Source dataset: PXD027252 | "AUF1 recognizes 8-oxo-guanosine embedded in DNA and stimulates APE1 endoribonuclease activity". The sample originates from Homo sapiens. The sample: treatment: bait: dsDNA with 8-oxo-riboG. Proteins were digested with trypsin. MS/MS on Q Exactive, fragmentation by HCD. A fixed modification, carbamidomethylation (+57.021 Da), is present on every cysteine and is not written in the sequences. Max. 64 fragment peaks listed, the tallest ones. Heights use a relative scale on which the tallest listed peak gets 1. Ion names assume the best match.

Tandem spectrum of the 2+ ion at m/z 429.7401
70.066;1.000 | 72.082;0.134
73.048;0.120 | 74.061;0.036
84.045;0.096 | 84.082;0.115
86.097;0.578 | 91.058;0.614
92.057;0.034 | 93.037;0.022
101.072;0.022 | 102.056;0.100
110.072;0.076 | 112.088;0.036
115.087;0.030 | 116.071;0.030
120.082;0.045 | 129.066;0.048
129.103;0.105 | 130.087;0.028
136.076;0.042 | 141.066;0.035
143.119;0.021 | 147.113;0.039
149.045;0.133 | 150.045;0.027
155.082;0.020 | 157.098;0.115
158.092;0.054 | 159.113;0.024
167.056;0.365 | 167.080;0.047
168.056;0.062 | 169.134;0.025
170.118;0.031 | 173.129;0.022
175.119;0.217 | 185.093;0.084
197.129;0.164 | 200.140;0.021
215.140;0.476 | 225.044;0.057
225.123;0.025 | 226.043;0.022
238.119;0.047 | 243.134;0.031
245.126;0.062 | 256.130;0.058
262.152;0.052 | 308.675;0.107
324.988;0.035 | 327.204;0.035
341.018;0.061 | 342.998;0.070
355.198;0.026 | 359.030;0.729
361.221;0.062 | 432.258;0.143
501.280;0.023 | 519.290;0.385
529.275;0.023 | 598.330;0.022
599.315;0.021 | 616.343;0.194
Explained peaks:
mz,ion
175.12,y1
262.15,y2
361.22,y3
432.26,y4
519.29,y5
616.34,y6
308.68,y6 2+
243.13,b2
158.09,y1-NH3
245.13,y2-NH3
501.28,y5-H2O
598.33,y6-H2O
599.32,y6-NH3
225.12,b2-H2O
102.06,a1
215.14,a2
157.10,int. PS-CO
167.08,int. PS-H2O
185.09,int. PS
238.12,int. PSA-H2O
256.13,int. PSA
355.20,int. PSAV
70.07,imm P
72.08,imm V
84.05,imm E-H2O
86.10,imm L/I
112.09,imm R-NH3
Candidate: ELPSAVSR
Certainty: 99%
Also possible: none close
PTMs: none; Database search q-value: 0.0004; Protein: Dynamin-1-like protein (DNM1L, O00429); Species: Homo sapiens; Residues the ladder does not order: E1-L2